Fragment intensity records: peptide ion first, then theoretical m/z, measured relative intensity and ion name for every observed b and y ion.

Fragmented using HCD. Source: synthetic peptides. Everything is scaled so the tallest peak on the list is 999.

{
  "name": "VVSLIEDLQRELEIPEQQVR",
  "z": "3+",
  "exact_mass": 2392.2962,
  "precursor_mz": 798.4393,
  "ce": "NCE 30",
  "peaks": {"175.12": [49, "y1"], "199.14": [259, "b2"], "286.18": [111, "b3"], "378.70": [296, "y6^2"], "399.26": [74, "b4"], "512.34": [49, "b5"], "530.30": [86, "y4"], "577.33": [62, "b10^2"], "641.85": [136, "b11^2"], "659.35": [49, "y5"], "698.40": [37, "b12^2"], "698.88": [49, "y11^2"], "756.40": [950, "y6"], "762.92": [86, "b13^2"], "819.46": [111, "b14^2"], "869.48": [160, "y7"], "876.97": [148, "y14^2"], "941.49": [444, "y15^2"], "997.56": [49, "b9"], "998.03": [469, "y16^2"], "998.53": [592, "y8"], "1054.57": [148, "y17^2"], "1098.09": [999, "y18^2"], "1111.61": [37, "y9"], "1147.62": [62, "y19^2"], "1153.66": [25, "b10"], "1240.65": [37, "y10"], "1282.70": [62, "b11"], "1395.78": [25, "b12"], "1524.81": [111, "y12"], "1637.90": [37, "y13"]}
}

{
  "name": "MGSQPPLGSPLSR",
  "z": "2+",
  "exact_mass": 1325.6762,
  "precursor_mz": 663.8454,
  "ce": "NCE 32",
  "peaks": {"175.12": [20, "y1"], "189.07": [120, "b2"], "276.10": [60, "b3"], "404.16": [80, "b4"], "413.74": [150, "y8^2"], "462.27": [999, "y9^2"], "472.29": [70, "y4"], "501.21": [20, "b5"], "559.32": [30, "y5"], "616.34": [140, "y6"], "729.43": [50, "y7"], "826.48": [320, "y8"], "923.53": [759, "y9"], "1195.64": [10, "y12"]}
}

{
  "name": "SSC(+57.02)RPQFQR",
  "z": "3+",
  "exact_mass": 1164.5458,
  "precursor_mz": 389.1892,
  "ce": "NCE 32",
  "peaks": {"175.07": [120, "b2"], "175.12": [280, "y1"], "246.11": [10, "b4^2"], "303.18": [80, "y2"], "338.18": [70, "y5^2"], "416.23": [180, "y6^2"], "450.25": [150, "y3"], "491.20": [20, "b4"], "496.25": [999, "y7^2"], "539.76": [789, "y8^2"], "578.30": [60, "y4"], "675.36": [490, "y5"]}
}

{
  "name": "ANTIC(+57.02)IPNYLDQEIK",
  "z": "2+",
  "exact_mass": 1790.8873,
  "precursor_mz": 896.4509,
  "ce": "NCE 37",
  "peaks": {"147.11": [181, "y1"], "186.09": [670, "b2"], "260.20": [191, "y2"], "287.14": [893, "b3"], "389.24": [42, "y3"], "400.22": [117, "b4"], "517.30": [308, "y4"], "632.33": [351, "y5"], "745.41": [191, "y6"], "908.47": [191, "y7"], "1022.52": [138, "y8"], "1119.57": [999, "y9"], "1232.65": [117, "y10"], "1392.68": [117, "y11"]}
}

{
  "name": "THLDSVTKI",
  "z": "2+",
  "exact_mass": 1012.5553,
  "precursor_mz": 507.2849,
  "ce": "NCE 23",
  "peaks": {"132.10": [110, "y1"], "239.11": [879, "b2"], "260.20": [250, "y2"], "352.20": [200, "b3"], "361.24": [130, "y3"], "441.74": [150, "b8^2"], "456.76": [370, "y8^2"], "467.22": [90, "b4"], "547.34": [100, "y5"], "554.26": [60, "b5"], "653.33": [220, "b6"], "662.37": [280, "y6"], "754.37": [490, "b7"], "775.46": [999, "y7"], "882.47": [160, "b8"]}
}